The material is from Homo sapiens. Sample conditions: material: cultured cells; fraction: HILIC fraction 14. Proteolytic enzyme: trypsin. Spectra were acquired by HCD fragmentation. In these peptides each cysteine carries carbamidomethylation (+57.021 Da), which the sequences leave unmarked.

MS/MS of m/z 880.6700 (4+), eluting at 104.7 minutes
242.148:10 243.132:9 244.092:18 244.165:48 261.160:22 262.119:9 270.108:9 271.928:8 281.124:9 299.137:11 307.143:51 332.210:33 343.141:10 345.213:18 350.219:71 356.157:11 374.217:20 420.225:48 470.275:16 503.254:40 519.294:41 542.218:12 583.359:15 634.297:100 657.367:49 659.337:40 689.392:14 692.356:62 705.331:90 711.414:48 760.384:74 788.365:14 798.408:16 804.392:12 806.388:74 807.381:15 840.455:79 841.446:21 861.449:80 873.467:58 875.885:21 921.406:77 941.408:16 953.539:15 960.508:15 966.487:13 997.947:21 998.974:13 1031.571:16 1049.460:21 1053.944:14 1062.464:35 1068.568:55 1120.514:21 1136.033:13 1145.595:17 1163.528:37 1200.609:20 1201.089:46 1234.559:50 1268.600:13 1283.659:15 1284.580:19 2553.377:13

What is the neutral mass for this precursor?
That works out to 3518.651 Da: (m/z − 1.00728) × 4.

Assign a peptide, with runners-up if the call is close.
{"LRAEIQELDQSLELMERDTEAQDTAMEQAR": 0.99}

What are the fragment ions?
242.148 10 int. IQ
243.132 9 int. EI
244.092 18 int. DQ
244.165 48 unknown
261.160 22 unknown
262.119 9 unknown
270.108 9 unknown
271.928 8 unknown
281.124 9 unknown
299.137 11 unknown
307.143 51 unknown
332.210 33 unknown
343.141 10 unknown
345.213 18 unknown
350.219 71 unknown
356.157 11 unknown
374.217 20 y3
420.225 48 unknown
470.275 16 b4
503.254 40 y4
519.294 41 unknown
542.218 12 unknown
583.359 15 b5
634.297 100 y5
657.367 49 unknown
659.337 40 unknown
689.392 14 unknown
692.356 62 unknown
705.331 90 y6
711.414 48 b6
760.384 74 unknown
788.365 14 y7-18
798.408 16 unknown
804.392 12 unknown
806.388 74 y7
807.381 15 unknown
840.455 79 b7
841.446 21 unknown
861.449 80 unknown
873.467 58 unknown
875.885 21 y15(2+)
921.406 77 y8
941.408 16 y16(2+)
953.539 15 b8
960.508 15 unknown
966.487 13 unknown
997.947 21 y17(2+)
998.974 13 unknown
1031.571 16 unknown
1049.460 21 y9
1053.944 14 y18-17(2+)
1062.464 35 y18(2+)
1068.568 55 b9
1120.514 21 y10
1136.033 13 unknown
1145.595 17 unknown
1163.528 37 unknown
1200.609 20 b20(2+)
1201.089 46 unknown
1234.559 50 unknown
1268.600 13 unknown
1283.659 15 b11
1284.580 19 unknown
2553.377 13 unknown

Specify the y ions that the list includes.
y3, y4, y5, y6, y7, y8, y9, y10, y15, y16, y17 and y18.

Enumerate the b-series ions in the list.
b4, b5, b6, b7, b8, b9, b11 and b20.

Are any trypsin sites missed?
2 left uncut: after R2 and R17.